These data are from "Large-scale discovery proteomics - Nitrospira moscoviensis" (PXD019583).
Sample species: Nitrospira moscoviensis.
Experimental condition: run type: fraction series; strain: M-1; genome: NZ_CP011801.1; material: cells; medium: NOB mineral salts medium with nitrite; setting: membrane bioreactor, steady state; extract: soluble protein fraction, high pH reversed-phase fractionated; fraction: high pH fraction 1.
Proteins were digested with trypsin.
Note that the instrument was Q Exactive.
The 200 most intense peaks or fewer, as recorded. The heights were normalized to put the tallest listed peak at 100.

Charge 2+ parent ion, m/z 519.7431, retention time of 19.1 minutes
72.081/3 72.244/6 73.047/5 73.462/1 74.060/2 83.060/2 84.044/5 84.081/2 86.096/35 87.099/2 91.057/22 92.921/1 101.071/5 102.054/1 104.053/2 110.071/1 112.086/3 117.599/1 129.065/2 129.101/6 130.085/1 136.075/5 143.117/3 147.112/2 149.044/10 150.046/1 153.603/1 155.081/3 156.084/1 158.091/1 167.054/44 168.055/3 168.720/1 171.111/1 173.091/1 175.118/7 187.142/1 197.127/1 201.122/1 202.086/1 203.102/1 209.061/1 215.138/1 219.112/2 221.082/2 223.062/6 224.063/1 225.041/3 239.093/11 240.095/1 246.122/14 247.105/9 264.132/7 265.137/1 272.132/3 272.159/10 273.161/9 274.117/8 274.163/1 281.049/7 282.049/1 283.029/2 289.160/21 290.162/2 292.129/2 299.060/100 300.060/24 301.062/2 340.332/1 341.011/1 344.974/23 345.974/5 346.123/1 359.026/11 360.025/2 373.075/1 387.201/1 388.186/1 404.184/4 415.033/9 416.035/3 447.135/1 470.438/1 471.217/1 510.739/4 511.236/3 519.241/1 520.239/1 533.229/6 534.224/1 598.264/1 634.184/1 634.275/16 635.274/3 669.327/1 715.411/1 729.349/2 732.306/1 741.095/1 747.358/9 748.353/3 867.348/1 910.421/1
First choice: QYLTEDNR
How sure: confident, 99%
Close rivals: none
PTMs: none; Calculated mass: 1037.4778 Da; Bonds covered: 7 of 7; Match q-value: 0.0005; Species: Nitrospira moscoviensis
Peak assignments: 74.060 is imm(T), 84.044 is imm(E-H2O), 86.096 is imm(L/I), 87.099 is imm(L/I) 13C, 101.071 is a1, 102.054 is imm(E), 112.086 is imm(R-NH3), 136.075 is imm(Y), 158.091 is y1-NH3, 175.118 is y1, 264.132 is a2, 265.137 is a2 13C, 272.132 is y2-NH3, 274.117 is b2-H2O, 289.160 is y2, 290.162 is y2 13C, 292.129 is b2, 346.123 is internal TED, 387.201 is b3-H2O, 388.186 is b3-NH3, 404.184 is y3, 510.739 is prec-H2O^2, 511.236 is prec-H2O^2 13C, 533.229 is y4, 634.275 is y5, 635.274 is y5 13C, 729.349 is y6-H2O, 747.358 is y6, 910.421 is y7